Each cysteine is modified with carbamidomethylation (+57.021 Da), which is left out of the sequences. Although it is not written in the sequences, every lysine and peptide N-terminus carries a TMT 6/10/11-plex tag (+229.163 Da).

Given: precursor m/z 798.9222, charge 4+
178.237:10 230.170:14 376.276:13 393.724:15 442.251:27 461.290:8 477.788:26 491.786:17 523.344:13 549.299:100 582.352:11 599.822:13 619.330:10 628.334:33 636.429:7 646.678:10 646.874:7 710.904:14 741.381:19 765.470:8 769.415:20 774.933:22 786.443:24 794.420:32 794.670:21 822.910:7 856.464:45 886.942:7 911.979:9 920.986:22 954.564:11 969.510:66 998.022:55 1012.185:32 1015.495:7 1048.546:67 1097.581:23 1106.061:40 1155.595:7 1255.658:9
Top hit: RQASGGPVDTGPEYQQELERELFK
Chance of being right: 99%
Formula: C134[13C]8H224N36[15N]2O45
Theoretical neutral mass: 3191.6617 Da
Share of listed intensity explained: 91%
Bonds covered: 17 of 23
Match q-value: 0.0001
Protein: ATP synthase peripheral stalk subunit F6, mitochondrial (ATP5PF, A0ABI7YEX0)
Precursor neutral mass: 3191.660 Da
Order not fixed by the main ion series: R1-G6, L18-E19
Explained peaks: 230.170 cleaved tag; 376.276 y1; 393.724 b6(2+); 442.251 b7(2+); 461.290 y5(2+); 491.786 b8(2+); 523.344 y2; 549.299 b9(2+); 582.352 y7(2+); 599.822 b10(2+); 619.330 b11-18(2+); 628.334 b11(2+); 636.429 y3; 646.678 y13(3+); 646.874 y8(2+); 710.904 y9(2+); 741.381 b13(2+); 765.470 y4; 769.415 b6-17; 774.933 y10(2+); 786.443 b6; 794.420 precursor-18(4+); 794.670 precursor-17(4+); 822.910 b14(2+); 856.464 y11(2+); 886.942 b15(2+); 911.979 y12-18(2+); 920.986 y12(2+); 969.510 y13(2+); 998.022 y14(2+); 1015.495 b17(2+); 1048.546 y15(2+); 1097.581 b9; 1106.061 y16(2+); 1155.595 y17(2+); 1255.658 b11

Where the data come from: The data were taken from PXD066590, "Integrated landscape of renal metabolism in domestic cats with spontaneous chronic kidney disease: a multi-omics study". Sample source (organism): Felis catus. The sample: material: kidney medulla. Cleavage enzyme: trypsin. The measurements were made on Orbitrap Fusion Lumos.